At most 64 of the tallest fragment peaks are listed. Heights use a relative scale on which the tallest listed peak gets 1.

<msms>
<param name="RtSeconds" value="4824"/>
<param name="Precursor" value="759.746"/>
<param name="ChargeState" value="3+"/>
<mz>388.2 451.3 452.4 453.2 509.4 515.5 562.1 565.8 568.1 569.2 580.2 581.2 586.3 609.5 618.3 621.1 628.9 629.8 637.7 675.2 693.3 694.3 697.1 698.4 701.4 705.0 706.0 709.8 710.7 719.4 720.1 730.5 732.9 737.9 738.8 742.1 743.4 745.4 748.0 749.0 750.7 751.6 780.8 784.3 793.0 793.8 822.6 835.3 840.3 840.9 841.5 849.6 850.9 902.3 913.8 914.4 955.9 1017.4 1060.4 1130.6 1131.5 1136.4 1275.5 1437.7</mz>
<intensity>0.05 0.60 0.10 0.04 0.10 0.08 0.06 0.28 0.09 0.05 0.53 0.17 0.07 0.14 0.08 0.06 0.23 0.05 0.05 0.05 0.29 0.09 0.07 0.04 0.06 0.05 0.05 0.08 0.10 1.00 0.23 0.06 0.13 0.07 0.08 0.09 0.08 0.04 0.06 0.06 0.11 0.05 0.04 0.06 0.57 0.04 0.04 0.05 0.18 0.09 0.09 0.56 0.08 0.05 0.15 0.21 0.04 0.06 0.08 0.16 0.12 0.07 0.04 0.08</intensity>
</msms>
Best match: (tmtpro)-PIADGGSDISGYFLEK(tmtpro) (near certain)
Elemental formula: C91[13C]14H163N19[15N]4O32; Monoisotopic mass: 2276.2186 Da; Explained intensity: 68%; Bond coverage: 12 of 15; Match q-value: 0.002; Protein: Titin (TTN, Q8WZ42); Location: 28016-28031; Protein's organism: Homo sapiens; Measured neutral mass: 2276.216 Da
Assigned peaks:
ion	m/z
y1	451.3
y1 13C	452.4
b8^2	509.4
b2	515.5
b9^2	565.8
y2	580.2
y2 13C	581.2
b3	586.3
b10^2	609.5
b11-H2O^2	628.9
b11^2	637.7
y3	693.3
y3 13C	694.3
b4	701.4
b12^2	719.4
b13^2	793.0
y4-H2O	822.6
y4	840.3
b14^2	849.6
b7	902.3
b15^2	914.4
b8	1017.4
y6	1060.4
b9	1130.6
b9 13C	1131.5
b12	1437.7

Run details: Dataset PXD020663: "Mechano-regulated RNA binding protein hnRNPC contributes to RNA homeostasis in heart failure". The sample derives from Homo sapiens. The study asks how extracellular matrix remodelling in heart failure changes the RNA-binding protein hnRNPC, its localisation to the sarcomeric Z-disk, and alternative splicing. The proteomics part uses hnRNPC immunoprecipitation and TMT-labelled quantitative proteomics. The proteins had been digested by trypsin. MS/MS on Orbitrap Fusion Lumos, fragmentation by CID. Low-resolution MS/MS; allow 0.5 m/z on fragment masses.